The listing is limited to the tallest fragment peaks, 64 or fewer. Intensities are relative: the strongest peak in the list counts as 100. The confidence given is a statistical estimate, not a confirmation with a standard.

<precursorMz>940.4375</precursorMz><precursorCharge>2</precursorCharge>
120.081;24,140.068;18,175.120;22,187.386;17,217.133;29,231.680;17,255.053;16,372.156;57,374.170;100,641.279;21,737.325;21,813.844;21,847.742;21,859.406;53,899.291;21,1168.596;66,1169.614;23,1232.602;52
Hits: {"(pyro)-QYPFEPLVWQM(ox)SAER": "good"}
PTMs: cyclisation to pyroglutamate on the N-terminus and oxidation on M11 | Molecular formula: C87H122N20O25S | Error: -0.3 ppm | Intensity explained: 55% | Cleavages seen: 4 of 14 | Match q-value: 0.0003 | Organism: Trypanosoma brucei | Stretches of unproven order: Q1-P3, F4-E5, P6-W9, Q10-E14
Marked peaks:
120.08: imm F
175.12: y1
372.16: b3
374.17: PFE internal
737.33: y6
859.41: y7-CH4SO
1232.60: y10

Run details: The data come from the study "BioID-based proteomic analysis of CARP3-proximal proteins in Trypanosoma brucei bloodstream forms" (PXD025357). Source species: Trypanosoma brucei. BioID streptavidin enrichment; short SDS-PAGE single band, reduction, alkylation, in-gel trypsin digest; nanoLC C18 108 min gradient on Q Exactive, positive mode, top-12 data-dependent HCD. Sample details: material: cells; time: bloodstream form. Protein digestion was performed with trypsin. Tandem mass spectra were obtained on Q Exactive. The peak lists were processed by MaxQuant, which moves fragments of known charge to their 1+ m/z.